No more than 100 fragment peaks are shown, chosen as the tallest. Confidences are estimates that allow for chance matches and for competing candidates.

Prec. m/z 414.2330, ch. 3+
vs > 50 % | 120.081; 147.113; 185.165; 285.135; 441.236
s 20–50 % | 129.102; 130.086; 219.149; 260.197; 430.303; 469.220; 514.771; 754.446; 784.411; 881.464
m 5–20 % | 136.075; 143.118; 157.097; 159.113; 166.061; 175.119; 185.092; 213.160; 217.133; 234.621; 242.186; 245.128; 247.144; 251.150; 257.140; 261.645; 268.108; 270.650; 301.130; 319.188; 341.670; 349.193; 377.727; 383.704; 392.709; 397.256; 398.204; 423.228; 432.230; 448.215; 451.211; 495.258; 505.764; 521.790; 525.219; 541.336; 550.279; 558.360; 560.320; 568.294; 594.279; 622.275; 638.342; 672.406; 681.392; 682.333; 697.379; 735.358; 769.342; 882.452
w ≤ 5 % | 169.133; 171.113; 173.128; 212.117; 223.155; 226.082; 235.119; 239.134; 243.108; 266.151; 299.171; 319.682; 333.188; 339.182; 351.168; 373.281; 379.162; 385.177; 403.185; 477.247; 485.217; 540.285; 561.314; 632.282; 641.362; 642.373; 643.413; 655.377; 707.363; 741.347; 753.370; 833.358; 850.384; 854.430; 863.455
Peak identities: {"147.113": "y(1) +K", "260.197": "y(2) +I", "397.256": "y(3) +H", "560.320": "y(4) +Y", "697.379": "y(5) +H", "349.193": "y(5)++", "784.411": "y(6) +S", "392.709": "y(6)++", "881.464": "y(7) +P", "441.236": "y(7)++", "514.771": "y(8)++ +F", "213.160": "b(2) +IV", "129.102": "y(1)-H2O", "130.086": "y(1)-NH3", "242.186": "y(2)-H2O", "383.704": "y(6)-H2O++", "863.455": "y(7)-H2O", "432.230": "y(7)-H2O++", "505.764": "y(8)-H2O++", "185.165": "a(2)", "157.097": "int PS-CO", "185.092": "int PS", "217.133": "int FP-CO", "219.149": "int VF-CO", "223.155": "int HI-CO", "245.128": "int FP", "247.144": "int VF", "251.150": "int HI", "301.130": "int HY", "485.217": "int PSHY", "525.219": "int SHYH", "622.275": "int PSHYH", "735.358": "int PSHYHI", "120.081": "imm(F)", "136.075": "imm(Y)"}
Putative IDs:
* IVFPSHYHIK (0.99)
Mods: none
Precursor error: +0.6 ppm
Share of listed intensity explained: 60%
Cleavages seen: 8 of 9
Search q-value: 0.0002
Source protein: Sulfite reductase, subunit C (asrC, C0D1V7)
Measured neutral mass: 1239.677 Da
Probable second peptide in the scan: FHPSVNQGILK, 3+, precursor 413.90. Ions: b(2) 285.135, y(3) 373.281, y(4) 430.303, b(4) 469.220, y(5) 558.360, y(6) 672.406, b(6) 682.333

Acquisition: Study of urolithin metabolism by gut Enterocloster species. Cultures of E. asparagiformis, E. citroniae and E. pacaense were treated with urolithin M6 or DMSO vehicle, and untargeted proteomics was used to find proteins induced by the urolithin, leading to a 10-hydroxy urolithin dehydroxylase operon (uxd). Experimental condition: material: cell lysate; treatment: vehicle (DMSO); time: 4 h. Peptides were produced with trypsin as the protease. Spectra from Orbitrap Fusion.